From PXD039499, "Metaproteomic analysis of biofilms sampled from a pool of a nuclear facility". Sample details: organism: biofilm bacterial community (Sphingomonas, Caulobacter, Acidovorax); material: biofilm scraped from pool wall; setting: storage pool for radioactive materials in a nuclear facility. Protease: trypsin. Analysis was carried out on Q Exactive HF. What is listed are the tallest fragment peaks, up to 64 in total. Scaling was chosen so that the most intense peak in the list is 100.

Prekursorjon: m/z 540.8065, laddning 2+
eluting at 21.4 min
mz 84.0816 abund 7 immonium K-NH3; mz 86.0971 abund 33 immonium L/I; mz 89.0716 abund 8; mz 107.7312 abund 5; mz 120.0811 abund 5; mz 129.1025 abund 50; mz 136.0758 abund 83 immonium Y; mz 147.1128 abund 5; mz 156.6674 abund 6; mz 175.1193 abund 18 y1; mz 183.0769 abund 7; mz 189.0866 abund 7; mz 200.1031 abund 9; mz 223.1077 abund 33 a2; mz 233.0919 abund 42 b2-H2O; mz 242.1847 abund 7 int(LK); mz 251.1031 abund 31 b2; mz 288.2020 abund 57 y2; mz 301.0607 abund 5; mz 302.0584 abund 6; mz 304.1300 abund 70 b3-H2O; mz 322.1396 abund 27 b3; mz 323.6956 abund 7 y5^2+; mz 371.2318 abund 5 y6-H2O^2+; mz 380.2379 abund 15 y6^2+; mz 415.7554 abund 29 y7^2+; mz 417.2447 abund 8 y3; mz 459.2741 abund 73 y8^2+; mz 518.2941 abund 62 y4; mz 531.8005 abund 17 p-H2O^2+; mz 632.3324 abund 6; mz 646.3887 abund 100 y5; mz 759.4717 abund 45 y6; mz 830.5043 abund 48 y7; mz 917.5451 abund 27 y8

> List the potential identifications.
YSALKTELR
Estimated probability: 99%

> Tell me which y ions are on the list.
y1, y2, y3, y4, y5, y6, y7 and y8.

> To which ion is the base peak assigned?
The ion y5 gives the peak at m/z 646.3887; it corresponds to the last 5 residues (KTELR), charge 1+.